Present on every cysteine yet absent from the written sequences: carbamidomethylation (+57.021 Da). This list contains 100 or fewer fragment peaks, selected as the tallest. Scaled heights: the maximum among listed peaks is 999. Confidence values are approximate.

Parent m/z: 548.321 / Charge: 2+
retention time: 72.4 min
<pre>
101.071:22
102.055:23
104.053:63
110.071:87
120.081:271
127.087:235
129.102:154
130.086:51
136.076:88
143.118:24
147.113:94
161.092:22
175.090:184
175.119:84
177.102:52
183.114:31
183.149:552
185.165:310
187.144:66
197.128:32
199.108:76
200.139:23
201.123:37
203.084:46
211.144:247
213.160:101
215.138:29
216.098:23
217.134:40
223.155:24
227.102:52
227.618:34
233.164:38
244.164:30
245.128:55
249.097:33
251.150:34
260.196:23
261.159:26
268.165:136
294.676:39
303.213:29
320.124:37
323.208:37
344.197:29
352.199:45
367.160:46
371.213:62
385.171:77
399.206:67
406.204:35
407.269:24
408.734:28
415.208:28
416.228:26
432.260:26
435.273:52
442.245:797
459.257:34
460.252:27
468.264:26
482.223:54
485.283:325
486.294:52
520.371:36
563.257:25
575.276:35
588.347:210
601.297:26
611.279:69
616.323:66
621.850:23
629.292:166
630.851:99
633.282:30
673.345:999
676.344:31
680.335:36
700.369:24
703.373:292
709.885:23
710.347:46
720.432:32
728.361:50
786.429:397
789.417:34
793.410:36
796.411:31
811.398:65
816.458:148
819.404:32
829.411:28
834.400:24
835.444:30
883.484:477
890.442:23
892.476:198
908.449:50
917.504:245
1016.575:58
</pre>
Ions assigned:
- 175.119: y(1)+ +R
- 485.283: y(4)+ +PNV
- 616.323: y(5)+ +M
- 673.345: y(6)+ +G
- 786.429: y(7)+ +L
- 883.484: y(8)+ +P
- 442.245: y(8)++
- 213.160: b(2)+ +LV
- 185.165: a(2)+
- 268.165: int PLG
- 399.206: int PLGM
- 104.053: imm(M)
Peptide call: LVPLGMPNVR - 0.99
Elemental formula: C49H86N14O12S; Intensity explained: 39%; Bond coverage: 6 of 9; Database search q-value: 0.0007; Observed mass: 1094.627 Da

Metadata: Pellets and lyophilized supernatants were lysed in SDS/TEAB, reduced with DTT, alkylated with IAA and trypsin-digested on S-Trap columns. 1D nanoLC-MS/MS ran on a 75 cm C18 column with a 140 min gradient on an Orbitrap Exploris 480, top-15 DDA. Protein cleavage by trypsin. The peptide ions were fragmented by HCD; the mass spectrometer was Orbitrap Exploris 480.